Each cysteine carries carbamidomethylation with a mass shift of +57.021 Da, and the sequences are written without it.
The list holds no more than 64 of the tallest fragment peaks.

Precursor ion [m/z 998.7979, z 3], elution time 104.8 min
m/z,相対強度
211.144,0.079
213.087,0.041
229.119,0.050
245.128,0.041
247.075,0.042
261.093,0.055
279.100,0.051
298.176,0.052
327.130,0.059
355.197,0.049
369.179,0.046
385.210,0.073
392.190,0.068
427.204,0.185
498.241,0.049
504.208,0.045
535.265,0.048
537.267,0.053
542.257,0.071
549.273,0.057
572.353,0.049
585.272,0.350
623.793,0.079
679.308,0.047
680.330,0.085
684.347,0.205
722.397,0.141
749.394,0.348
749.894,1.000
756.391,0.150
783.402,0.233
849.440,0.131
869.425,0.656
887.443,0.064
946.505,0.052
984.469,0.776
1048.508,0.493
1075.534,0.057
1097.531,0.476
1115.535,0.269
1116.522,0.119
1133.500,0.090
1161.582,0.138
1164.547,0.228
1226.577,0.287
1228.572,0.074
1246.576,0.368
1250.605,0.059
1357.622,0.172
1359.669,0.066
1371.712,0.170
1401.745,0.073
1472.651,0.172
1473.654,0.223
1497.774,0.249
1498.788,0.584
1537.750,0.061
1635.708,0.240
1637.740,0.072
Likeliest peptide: LPGTSGAATIDMMLYDMELN[Deamidated]GQVSAHDR 98%
Modifications: deamidation on N20
Molecular formula: C125H200N34O45S3
Calculated mass: 2993.3569 Da
Precursor error: +5.0 ppm
Share of listed intensity explained: 41%
Protein's organism: Myxococcus xanthus
Observed mass: 2993.372 Da
Residues whose order the peaks leave open: L1-P2, G3-T9, I10-M12, L19-N20, G21-Q22, H26-R28
Fragment ions:
- 427.204: y3
- 498.241: y4
- 585.272: y5
- 684.347: y6
- 869.425: y8
- 1097.531: y10
- 549.273: y10++
- 1226.577: y11
- 1357.622: y12
- 679.308: y12++
- 1472.651: y13
- 1635.708: y14
- 211.144: b2
- 756.391: b9
- 1115.535: b12
- 1246.576: b13
- 1359.669: b14
- 1637.740: b16
- 1228.572: b13-H2O
- 1473.654: y13 isotope

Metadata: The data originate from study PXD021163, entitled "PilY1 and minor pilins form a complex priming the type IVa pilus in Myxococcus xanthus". The sample derives from Myxococcus xanthus DK 1622. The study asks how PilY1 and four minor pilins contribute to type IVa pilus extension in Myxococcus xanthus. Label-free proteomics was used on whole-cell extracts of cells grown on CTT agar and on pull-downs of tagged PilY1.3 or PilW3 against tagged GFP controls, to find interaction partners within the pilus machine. Proteins were subjected to digestion with trypsin. Spectrometer: Q Exactive.